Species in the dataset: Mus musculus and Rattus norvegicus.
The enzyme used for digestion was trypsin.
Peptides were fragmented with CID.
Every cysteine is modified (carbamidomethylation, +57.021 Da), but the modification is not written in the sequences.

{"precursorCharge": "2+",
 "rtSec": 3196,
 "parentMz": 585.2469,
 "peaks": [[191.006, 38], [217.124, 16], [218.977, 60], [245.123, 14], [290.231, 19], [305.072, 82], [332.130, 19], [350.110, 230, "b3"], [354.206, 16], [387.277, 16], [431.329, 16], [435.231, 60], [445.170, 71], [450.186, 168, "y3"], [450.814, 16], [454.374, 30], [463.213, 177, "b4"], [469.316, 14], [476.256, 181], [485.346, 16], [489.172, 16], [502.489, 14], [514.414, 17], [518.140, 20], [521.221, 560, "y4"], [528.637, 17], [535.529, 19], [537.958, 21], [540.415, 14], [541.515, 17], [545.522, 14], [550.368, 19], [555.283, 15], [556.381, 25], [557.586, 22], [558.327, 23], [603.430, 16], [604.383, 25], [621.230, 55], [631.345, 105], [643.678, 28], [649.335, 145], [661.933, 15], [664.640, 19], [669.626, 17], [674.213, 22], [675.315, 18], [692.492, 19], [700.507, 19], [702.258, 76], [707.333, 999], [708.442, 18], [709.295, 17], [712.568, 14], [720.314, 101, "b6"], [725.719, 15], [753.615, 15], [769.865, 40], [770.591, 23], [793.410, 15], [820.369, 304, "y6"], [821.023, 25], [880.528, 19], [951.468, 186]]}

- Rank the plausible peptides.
  SMMLWACDR
Certainty: very high, 98%

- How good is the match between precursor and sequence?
  The mass error is -3.0 ppm, as the calculated m/z is 585.2487.

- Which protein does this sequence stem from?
  Nucleotidyltransferase MB21D2 (Mb21d2, Q8C525, Mus musculus), residues 271 to 279 (shared; other genes: 1).

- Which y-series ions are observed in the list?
  y3, y4 and y6.